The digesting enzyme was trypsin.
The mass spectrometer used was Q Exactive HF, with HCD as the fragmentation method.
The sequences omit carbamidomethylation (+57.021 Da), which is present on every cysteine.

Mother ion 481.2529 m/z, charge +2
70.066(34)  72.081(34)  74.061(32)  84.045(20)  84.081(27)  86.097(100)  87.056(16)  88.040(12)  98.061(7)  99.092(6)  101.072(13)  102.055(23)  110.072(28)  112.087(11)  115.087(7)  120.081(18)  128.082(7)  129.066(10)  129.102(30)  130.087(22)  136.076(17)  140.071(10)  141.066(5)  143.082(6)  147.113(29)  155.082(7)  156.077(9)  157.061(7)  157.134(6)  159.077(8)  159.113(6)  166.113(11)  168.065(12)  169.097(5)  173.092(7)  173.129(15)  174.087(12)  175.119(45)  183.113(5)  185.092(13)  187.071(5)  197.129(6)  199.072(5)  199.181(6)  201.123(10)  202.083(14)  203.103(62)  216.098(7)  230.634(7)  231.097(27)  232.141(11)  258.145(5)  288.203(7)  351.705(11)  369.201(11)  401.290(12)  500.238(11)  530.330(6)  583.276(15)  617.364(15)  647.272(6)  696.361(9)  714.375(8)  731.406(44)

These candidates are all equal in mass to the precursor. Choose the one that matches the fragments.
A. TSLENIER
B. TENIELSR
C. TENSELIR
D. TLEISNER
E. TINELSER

C, peptide TENSELIR.

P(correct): 99%
Annotated peaks:
y1	175.12
y2	288.20
y3	401.29
y4	530.33
y5	617.36
y6	731.41
b2	231.10
y6-NH3	714.38
a1	74.06
a2	203.10
imm E-H2O	84.05
imm L/I	86.10
imm N	87.06
imm E	102.06
imm R-NH3	112.09